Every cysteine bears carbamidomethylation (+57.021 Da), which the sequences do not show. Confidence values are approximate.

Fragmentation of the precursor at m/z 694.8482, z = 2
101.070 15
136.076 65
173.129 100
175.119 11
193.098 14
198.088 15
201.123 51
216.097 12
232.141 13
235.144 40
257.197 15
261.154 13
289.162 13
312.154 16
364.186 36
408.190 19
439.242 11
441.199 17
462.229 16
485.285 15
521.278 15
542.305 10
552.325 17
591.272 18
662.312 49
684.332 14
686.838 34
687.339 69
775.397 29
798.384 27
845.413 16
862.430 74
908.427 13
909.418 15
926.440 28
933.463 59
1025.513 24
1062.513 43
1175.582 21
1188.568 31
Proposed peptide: TVYVQNYLM(ox)NK
Assignment confidence: secure
Modified residues: oxidation on M9 | Formula: C62H97N15O19S | Precursor error: +0.9 ppm | Protein match: Dynein heavy chain at 62B (Dhc62B, Q7KVA7) | Taxon: Drosophila melanogaster | Neutral mass: 1387.682 Da
Assigned peaks: 173.129 = a2 | 687.339 = b6-H2O | 136.076 = imm(Y) | 201.123 = b2 | 364.186 = b3 | 1188.568 = y9 | 926.440 = y7 | 798.384 = y6 | 1025.513 = y8 | 408.190 = y3 | 909.418 = y7-NH3 | 101.070 = imm(Q) | 521.278 = y4 | 684.332 = y5 | 261.154 = y2
Probable co-eluting peptide: QSLEASLAETEGR (2+), giving 175.119 = y1 | 216.097 = b2 | 232.141 = y2 | 462.229 = y4 | 591.272 = y5 | 662.312 = y6 | 775.397 = y7 | 862.430 = y8 | 933.463 = y9 | 1175.582 = y11

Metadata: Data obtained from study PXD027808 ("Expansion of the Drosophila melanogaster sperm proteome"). Sample organism: Drosophila melanogaster. Proteomic analysis of sperm isolated from seminal vesicles of Drosophila melanogaster males to expand the sperm proteome. Sperm came from 7-day-old virgin and mated males, about 300 males pooled per replicate, with two biological replicates per condition planned. The proteins had been digested by trypsin. The peptides were measured on Q Exactive.